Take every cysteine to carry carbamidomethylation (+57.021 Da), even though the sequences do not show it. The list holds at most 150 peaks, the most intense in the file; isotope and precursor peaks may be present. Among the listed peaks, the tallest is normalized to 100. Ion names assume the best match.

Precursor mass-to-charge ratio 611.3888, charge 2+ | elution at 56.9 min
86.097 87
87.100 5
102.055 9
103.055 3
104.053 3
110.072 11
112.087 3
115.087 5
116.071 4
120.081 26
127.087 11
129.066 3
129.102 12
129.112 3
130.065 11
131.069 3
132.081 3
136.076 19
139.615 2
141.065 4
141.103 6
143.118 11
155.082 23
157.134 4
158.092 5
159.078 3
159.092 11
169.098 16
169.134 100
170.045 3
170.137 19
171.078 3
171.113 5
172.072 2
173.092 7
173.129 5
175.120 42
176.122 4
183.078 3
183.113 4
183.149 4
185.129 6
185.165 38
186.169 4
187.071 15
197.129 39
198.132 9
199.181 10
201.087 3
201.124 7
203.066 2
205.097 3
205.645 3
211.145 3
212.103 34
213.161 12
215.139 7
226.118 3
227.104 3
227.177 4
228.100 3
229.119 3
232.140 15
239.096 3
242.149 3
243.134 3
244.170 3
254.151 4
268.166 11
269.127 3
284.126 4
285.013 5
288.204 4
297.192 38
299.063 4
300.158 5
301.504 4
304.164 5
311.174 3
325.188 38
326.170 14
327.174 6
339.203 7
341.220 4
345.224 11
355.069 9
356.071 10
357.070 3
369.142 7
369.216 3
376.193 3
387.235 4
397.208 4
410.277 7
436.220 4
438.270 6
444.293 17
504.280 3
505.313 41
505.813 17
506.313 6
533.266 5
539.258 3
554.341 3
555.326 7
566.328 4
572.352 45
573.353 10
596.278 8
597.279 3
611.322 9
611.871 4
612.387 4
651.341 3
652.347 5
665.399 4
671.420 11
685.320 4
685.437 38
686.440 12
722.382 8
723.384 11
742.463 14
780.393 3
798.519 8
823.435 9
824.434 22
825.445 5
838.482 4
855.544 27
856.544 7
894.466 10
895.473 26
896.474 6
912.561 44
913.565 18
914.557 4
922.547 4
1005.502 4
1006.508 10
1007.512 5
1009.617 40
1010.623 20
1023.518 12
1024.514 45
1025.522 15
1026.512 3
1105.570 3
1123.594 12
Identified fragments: imm(L/I) at 86.10, y5+ at 572.35, y9+ at 912.56, y1+ at 175.12, y10++ at 505.31, y10+ at 1009.62, a2+ at 185.17, internal LPGG at 325.19, y6+ at 685.44, internal PGG at 212.10, y8+ at 855.54, y10+ isotope at 1010.62, y9+ isotope at 913.57, y10++ isotope at 505.81, y4+ at 444.29, y2+ at 232.14, y6+ isotope at 686.44, b2+ at 213.16, internal LPG at 268.17, y3+ at 345.22, y5+ isotope at 573.35, y7+ at 798.52, y8+ isotope at 856.54, y5-NH3+ at 555.33, internal PGGLI at 438.27, y10++ 2nd isotope at 506.31, y1-NH3+ at 158.09, imm(L/I) isotope at 87.10, a2+ isotope at 186.17, internal IQV at 341.22, y1+ isotope at 176.12, internal PGGLIQ at 566.33, imm(R-NH3) at 112.09, imm(R) at 129.11
Match: VLPGGLIQVIGR [confident]
Matched intensity: 42%
Bond coverage: 10 of 11
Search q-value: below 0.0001
Order not fixed by the main ion series: V1-L2

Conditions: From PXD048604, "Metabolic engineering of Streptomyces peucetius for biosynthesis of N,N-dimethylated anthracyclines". Material from Streptomyces peucetius subsp. caesius was analysed. The protease used was trypsin. Tandem mass spectra were obtained on Q Exactive HF by means of HCD fragmentation.